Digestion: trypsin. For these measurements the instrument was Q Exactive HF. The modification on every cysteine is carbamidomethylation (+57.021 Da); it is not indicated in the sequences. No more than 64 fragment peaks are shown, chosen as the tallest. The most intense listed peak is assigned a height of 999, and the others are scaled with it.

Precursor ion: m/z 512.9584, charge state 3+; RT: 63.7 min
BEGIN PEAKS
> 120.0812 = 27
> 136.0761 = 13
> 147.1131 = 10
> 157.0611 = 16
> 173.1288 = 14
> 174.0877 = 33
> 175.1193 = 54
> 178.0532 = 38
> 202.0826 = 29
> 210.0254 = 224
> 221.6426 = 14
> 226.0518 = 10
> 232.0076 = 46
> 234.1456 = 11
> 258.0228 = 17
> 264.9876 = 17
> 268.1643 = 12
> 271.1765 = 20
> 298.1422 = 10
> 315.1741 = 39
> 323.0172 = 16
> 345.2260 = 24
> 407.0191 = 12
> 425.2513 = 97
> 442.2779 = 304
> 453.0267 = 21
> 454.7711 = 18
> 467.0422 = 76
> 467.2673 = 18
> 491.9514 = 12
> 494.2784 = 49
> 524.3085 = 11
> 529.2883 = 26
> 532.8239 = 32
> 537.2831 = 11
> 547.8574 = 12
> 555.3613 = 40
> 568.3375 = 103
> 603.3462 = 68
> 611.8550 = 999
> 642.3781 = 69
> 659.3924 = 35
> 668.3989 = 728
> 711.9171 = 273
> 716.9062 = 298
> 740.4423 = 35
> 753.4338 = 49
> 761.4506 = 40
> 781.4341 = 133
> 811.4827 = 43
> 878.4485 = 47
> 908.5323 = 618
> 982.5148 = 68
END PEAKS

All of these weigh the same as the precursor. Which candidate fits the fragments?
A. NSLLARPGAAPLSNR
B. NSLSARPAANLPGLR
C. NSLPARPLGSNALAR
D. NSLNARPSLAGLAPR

Answer: B
b and y ions matched to peaks: 5 for A, 17 for B, 6 for C and 5 for D.

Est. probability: 99%
Interpreted peaks:
175.12: y1
345.23: y3
442.28: y4
221.64: y4++
555.36: y5
740.44: y7
811.48: y8
908.53: y9
454.77: y9++
532.82: y10++
568.34: y11++
611.86: y12++
668.40: y13++
711.92: y14++
202.08: b2
315.17: b6++
982.51: b10
271.18: y2-NH3
425.25: y4-NH3
524.31: y10-NH3++
603.35: y12-NH3++
659.39: y13-H2O++
298.14: b3-NH3
174.09: a2
268.16: LPG internal